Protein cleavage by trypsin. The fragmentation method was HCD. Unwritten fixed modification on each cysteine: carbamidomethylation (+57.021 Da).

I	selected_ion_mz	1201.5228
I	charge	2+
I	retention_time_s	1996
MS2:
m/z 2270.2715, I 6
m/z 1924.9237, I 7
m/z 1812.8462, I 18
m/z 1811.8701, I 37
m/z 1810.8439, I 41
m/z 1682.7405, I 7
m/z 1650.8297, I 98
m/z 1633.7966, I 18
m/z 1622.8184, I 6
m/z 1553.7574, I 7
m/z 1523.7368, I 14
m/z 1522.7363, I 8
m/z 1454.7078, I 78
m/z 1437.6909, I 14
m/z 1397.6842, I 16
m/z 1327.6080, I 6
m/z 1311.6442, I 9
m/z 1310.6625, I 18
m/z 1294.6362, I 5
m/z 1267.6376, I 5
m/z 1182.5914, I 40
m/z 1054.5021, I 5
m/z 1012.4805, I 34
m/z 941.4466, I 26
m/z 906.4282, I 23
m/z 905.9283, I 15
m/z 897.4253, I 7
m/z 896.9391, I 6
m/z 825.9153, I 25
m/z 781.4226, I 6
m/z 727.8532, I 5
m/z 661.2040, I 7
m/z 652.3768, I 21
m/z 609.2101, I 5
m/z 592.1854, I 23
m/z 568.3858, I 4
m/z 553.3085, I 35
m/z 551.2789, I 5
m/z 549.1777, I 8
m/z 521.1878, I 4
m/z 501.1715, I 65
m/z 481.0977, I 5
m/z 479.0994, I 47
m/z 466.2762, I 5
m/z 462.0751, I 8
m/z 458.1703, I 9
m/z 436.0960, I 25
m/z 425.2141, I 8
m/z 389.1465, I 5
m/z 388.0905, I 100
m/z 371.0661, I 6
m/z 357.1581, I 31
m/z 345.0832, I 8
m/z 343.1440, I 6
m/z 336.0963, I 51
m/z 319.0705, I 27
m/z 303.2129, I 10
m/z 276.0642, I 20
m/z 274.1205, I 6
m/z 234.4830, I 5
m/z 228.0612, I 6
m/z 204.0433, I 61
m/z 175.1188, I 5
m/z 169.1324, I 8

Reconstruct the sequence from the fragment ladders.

With a charge of 2+, the precursor at m/z 1201.5228 amounts to 2401.031 Da as a neutral molecule.

y series (read from the C-terminus; start 19.018, water plus a proton):
y2 303.2129: +284.1951 = a gap that may be K + R (this step gives no order)
y3 466.2762: +163.0633 = Y
y4 553.3085: +87.0323 = S
y5 652.3768: +99.0683 = V
y6 781.4226: +129.0458 = E
y7 941.4466: +160.0240 = C(+57.02)
y8 1012.4805: +71.0339 = A
y10 1182.5914: +170.1109 = a gap that may be A + V, or G + L/I (this step gives no order)
y11 1310.6625: +128.0711 = Q
y12 1397.6842: +87.0217 = S
y13 1454.7078: +57.0236 = G
y14 1553.7574: +99.0496 = V
y15 1650.8297: +97.0723 = P
y16 1810.8439: +160.0142 = C(+57.02)
The last y ion falls 591.19 short of MH+, which corresponds to an open gap

b-ion ladder, read starting at the N-terminus, from a single proton (1.007):
b1 204.0433: +203.0360 = C(+57.02) with the terminal +43.01
b2 319.0705: +115.0272 = D
b3 479.0994: +160.0289 = C(+57.02)
b4 592.1854: +113.0860 = L/I

So far the sequence reads [Carbamyl]-CDCLCPVGSQ<170.1109>ACEVSY<284.1951>, with masses in place of the unread parts. Mass does not tell L from I, so L stands for either.

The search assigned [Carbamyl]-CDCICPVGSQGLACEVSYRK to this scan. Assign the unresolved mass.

- GL: calculated 170.106, observed 170.1109
- RK: calculated 284.196, observed 284.1951
The peptide's calculated mass is 2401.028 Da.

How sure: 99%
What each peak is:
| m/z | ion |
|---|---|
| 1650.8297 | y15 |
| 1454.7078 | y13 |
| 204.0433 | b1 |
| 479.0994 | b3 |
| 1810.8439 | y16 |
| 1182.5914 | y10 |
| 553.3085 | y4 |
| 1012.4805 | y8 |
| 357.1581 | CPV internal |
| 319.0705 | b2 |
| 941.4466 | y7 |
| 825.9153 | y15 2+ |
| 906.4282 | y16 2+ M+1 |
| 592.1854 | b4 |
| 652.3768 | y5 |
| 276.0642 | DC internal |
| 1310.6625 | y11 |
| 1633.7966 | y15-NH3 |
| 1397.6842 | y12 |
| 905.9283 | y16 2+ |
| 1437.6909 | y13-NH3 |
| 303.2129 | y2 |
| 549.1777 | DCIC internal |
| 1553.7574 | y14 |
| 897.4253 | y16-NH3 2+ |
| 274.1205 | CI internal |
| 781.4226 | y6 |
| 466.2762 | y3 |
| 389.1465 | DCI internal |
| 727.8532 | y13 2+ |